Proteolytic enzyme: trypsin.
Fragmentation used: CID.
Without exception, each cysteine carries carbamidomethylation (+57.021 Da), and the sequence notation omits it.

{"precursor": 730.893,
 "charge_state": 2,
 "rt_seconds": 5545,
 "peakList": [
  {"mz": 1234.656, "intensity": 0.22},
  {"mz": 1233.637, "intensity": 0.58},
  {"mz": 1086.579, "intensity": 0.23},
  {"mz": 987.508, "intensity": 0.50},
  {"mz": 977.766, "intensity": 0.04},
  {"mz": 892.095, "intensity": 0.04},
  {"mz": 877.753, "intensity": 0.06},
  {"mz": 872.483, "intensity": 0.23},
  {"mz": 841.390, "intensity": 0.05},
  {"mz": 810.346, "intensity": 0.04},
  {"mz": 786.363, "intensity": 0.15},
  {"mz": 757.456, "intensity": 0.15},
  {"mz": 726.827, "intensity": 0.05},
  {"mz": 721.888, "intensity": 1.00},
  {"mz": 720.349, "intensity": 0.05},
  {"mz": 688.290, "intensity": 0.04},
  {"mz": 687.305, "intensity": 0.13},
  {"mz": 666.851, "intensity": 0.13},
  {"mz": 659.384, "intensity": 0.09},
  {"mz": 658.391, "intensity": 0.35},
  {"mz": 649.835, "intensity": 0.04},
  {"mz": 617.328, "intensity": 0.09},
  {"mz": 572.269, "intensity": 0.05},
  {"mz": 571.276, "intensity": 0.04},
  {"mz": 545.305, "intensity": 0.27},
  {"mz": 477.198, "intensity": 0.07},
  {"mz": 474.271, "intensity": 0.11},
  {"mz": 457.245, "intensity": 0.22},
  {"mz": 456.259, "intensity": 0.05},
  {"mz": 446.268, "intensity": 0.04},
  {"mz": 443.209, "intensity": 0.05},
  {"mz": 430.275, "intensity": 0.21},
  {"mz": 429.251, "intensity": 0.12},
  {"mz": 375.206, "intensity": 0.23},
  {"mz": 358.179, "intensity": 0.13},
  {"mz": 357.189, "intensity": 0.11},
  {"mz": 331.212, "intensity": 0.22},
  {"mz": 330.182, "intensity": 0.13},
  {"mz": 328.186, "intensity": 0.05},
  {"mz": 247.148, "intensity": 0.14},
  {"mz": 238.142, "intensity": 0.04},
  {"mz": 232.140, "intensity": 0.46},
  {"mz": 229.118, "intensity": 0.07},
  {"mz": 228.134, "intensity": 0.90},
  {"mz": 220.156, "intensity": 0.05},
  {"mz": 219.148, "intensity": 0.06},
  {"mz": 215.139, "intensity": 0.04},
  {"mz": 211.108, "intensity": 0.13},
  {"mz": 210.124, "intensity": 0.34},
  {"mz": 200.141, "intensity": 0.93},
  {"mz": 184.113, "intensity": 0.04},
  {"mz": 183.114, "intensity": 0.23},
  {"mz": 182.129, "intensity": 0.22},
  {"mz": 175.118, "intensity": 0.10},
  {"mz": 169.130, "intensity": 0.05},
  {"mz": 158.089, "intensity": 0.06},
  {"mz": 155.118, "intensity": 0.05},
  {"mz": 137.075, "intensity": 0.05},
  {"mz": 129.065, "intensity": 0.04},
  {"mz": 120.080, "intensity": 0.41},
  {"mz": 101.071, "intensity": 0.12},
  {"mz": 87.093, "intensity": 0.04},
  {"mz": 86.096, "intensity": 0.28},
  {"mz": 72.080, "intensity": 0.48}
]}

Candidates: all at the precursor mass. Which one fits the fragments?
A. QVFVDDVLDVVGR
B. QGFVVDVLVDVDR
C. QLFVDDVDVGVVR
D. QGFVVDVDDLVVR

Result: A, QVFVDDVLDVVGR.

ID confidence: 99%
Peak assignments:
precursor-18^2 721.888
a2 200.141
b2 228.134
y11 1233.637
y9 987.508
V immonium 72.080
y2 232.140
F immonium 120.080
y6 658.391
b2-18 210.124
L/I immonium 86.096
y5 545.305
b3 375.206
y10 1086.579
y8 872.483
b4-17 457.245
y3 331.212
y4 430.275
y7 757.456
b7-17 786.363
b2-17 211.108
y12^2 666.851
b6-17 687.305
b3-17 358.179
a1 101.071
b4 474.271
b3-18 357.189
y1 175.118
y11^2 617.328
int(FVDD) 477.198
int(LD) 229.118
y1-17 158.089
b5-17 572.269
int(DVL) 328.186
b4-18 456.259